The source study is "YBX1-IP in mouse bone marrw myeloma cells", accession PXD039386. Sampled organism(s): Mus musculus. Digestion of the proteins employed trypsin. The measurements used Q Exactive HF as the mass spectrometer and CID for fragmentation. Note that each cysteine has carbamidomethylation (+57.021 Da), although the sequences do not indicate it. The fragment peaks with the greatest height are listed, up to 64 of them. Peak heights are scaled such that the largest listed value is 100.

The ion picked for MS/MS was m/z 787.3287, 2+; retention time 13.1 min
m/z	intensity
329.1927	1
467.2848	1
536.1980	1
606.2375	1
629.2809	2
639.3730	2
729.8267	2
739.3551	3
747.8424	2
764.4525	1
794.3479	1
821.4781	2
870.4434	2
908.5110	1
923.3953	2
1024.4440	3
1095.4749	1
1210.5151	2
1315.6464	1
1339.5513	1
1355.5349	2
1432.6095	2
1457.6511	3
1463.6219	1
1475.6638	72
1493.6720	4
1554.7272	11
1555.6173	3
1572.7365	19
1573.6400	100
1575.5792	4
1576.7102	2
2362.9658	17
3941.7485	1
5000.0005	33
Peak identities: y3+ at 329.19; y6+ at 639.37; y8+ at 870.44; y12+ at 1355.53; y4-H2O+ at 467.28; y12-H3PO4++ at 629.28; b6-H3PO4+ at 606.24; precursor+ at 1573.64
Candidates, best first:
- AFSCAS(+79.97)ACGPRPGR, 0.55
- AFS(+79.97)CASACGPRPGR, 0.30
The fragments leave the site open.
Measured neutral mass: 1572.643 Da